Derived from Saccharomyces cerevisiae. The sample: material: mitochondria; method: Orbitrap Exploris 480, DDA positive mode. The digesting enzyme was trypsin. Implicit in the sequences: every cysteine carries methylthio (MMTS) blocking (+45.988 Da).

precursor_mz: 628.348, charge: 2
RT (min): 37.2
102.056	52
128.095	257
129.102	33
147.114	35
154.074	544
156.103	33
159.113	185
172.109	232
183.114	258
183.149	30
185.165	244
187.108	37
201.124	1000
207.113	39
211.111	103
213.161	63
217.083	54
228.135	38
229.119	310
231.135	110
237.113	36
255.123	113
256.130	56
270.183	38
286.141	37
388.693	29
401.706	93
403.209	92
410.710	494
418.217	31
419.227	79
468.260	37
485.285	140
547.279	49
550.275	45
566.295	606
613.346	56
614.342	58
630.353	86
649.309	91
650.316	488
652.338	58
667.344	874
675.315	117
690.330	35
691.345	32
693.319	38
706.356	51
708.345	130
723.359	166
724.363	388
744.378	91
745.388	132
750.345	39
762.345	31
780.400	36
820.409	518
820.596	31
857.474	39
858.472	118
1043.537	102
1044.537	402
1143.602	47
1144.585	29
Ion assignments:
m/z 485.285: y5
m/z 613.346: y6 +Q
m/z 857.474: y8 +LM
m/z 1043.537: y10 +GE
m/z 213.161: b2 +IV
m/z 270.183: b3 +G
m/z 468.260: y5-NH3
m/z 185.165: a2
m/z 102.056: imm E
Peptide call: IVGELMQPGGVR (90%)
Mods: none | Explained intensity: 8% | Source protein: Squalene epoxidase ERG1 (ERG1, P32476) | Residues: 57-68 | Organism: Saccharomyces cerevisiae